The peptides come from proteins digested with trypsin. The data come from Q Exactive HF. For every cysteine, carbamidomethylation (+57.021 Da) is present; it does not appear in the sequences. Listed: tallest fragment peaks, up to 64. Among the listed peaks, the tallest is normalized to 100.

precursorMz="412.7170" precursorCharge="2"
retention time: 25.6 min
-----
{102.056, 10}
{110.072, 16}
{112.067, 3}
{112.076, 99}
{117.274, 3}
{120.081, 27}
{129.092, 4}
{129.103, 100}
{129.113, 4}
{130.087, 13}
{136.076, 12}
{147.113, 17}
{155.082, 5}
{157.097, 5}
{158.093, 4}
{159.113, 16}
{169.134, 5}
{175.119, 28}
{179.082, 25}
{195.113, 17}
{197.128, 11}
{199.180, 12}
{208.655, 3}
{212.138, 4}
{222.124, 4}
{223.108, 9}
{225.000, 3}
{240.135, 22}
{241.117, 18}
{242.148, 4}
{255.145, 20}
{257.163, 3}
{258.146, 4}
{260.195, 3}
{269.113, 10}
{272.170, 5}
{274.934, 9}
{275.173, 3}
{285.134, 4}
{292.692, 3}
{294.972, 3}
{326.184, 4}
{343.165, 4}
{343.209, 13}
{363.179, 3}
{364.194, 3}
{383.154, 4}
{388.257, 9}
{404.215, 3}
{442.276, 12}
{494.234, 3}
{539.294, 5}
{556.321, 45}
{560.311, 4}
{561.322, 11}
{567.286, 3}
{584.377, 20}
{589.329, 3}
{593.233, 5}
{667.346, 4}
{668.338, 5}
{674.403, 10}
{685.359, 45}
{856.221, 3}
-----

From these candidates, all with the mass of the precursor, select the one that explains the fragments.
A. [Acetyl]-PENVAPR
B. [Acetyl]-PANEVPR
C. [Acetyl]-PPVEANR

A; [Acetyl]-PENVAPR. Totals of matched b and y ions: 8 for A, 3 for B and 2 for C.

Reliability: 0.99
Annotated peaks: 175.119 y1 +R | 272.170 y2 +P | 343.209 y3 +A | 442.276 y4 +V | 556.321 y5 +N | 685.359 y6 +E | 269.113 b2 +[Acetyl]-PE | 383.154 b3 +N | 158.093 y1-NH3 | 255.145 y2-NH3 | 326.184 y3-NH3 | 539.294 y5-NH3 | 667.346 y6-H2O | 668.338 y6-NH3 | 112.076 a1 | 241.117 a2 | 102.056 E immonium | 129.113 R immonium